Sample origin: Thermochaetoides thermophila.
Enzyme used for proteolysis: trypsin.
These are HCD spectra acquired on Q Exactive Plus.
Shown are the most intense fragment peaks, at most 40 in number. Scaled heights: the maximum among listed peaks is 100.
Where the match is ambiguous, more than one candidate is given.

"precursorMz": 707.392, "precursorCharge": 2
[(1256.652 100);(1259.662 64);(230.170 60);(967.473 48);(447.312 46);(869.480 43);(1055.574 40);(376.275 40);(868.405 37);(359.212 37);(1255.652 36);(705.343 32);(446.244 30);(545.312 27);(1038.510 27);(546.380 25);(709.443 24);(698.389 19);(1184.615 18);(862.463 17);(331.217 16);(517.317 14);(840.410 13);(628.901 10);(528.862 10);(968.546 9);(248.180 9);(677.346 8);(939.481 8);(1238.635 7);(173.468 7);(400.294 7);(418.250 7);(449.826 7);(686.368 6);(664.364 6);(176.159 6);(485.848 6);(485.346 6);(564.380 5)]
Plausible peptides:
* (tmt)-ESVC(cam)YVAK(tmt) (high, 99%)
Calculated monoisotopic mass: 1412.7739 Da; Share of listed intensity explained: 65%; Bond coverage: 7 of 7; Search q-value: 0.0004; Taxon: Chaetomium thermophilum; Observed mass: 1412.769 Da; Residues whose order the peaks leave open: none
Marked peaks:
y1	376.275
y2	447.312
y3	546.380
y4	709.443
y5	869.480
y6	968.546
y7	1055.574
b1	359.212
b2	446.244
b3	545.312
b4	705.343
b5	868.405
b6	967.473
b7	1038.510
a1	331.217
a2	418.250
a3	517.317
a4	677.346
a5	840.410
a6	939.481
precursor-H2O++	698.389
intact tag	230.170